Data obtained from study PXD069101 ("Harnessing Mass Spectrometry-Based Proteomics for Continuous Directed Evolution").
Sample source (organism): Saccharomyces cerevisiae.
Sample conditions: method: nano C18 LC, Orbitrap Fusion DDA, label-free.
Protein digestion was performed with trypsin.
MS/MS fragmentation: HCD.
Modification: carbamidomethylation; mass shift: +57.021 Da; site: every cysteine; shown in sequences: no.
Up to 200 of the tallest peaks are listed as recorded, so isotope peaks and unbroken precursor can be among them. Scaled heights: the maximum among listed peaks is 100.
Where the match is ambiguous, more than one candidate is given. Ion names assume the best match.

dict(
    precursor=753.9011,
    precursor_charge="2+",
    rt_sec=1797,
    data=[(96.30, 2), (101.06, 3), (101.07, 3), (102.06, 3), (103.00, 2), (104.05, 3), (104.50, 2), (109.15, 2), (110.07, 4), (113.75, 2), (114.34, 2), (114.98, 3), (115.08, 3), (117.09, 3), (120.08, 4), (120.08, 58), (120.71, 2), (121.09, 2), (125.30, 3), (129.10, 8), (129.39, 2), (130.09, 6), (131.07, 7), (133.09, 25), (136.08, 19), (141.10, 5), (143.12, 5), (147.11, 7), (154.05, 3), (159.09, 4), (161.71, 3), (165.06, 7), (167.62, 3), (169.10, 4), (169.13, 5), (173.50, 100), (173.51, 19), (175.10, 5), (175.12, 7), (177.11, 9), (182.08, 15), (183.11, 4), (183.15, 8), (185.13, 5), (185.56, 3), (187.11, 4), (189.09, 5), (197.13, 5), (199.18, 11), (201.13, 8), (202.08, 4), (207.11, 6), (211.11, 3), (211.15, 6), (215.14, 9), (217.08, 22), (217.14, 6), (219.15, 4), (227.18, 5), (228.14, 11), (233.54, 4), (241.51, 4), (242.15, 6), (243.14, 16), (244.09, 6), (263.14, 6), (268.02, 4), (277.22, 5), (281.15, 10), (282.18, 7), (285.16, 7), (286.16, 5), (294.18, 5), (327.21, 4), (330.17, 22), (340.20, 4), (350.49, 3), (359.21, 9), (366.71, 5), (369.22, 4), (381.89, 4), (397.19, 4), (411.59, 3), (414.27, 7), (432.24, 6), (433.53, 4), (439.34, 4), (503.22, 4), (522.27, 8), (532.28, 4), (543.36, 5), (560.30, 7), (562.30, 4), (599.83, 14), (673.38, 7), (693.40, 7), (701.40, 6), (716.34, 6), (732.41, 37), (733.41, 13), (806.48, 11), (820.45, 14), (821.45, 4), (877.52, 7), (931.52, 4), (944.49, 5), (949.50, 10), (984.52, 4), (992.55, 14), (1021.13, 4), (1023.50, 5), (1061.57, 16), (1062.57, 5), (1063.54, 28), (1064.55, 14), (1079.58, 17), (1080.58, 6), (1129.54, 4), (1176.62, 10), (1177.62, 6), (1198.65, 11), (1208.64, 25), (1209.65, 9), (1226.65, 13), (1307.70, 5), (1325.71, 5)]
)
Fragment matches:
182.08,y1
281.15,y2
243.14,b2
693.40,b6
806.48,b7
877.52,b8
992.55,b9
1079.58,b10
1226.65,b11
263.14,y2-18
1061.57,b10-18
1208.64,b11-18
1307.70,b12-18
215.14,a2
1198.65,a11
102.06,Imm-E
110.07,Imm-H
120.08,Imm-F
136.08,Imm-Y
121.09,Imm-F iso1
1062.57,b10-18 iso1
1080.58,b10 iso1
1209.65,b11-18 iso1
Top candidate: LELLSHIADSFVY - secure
Matched intensity: 27%; Cleavages seen: 8 of 12; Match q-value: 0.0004; Taxon: Saccharomyces cerevisiae; Observed mass: 1505.788 Da; Specificity: one end was not made by the enzyme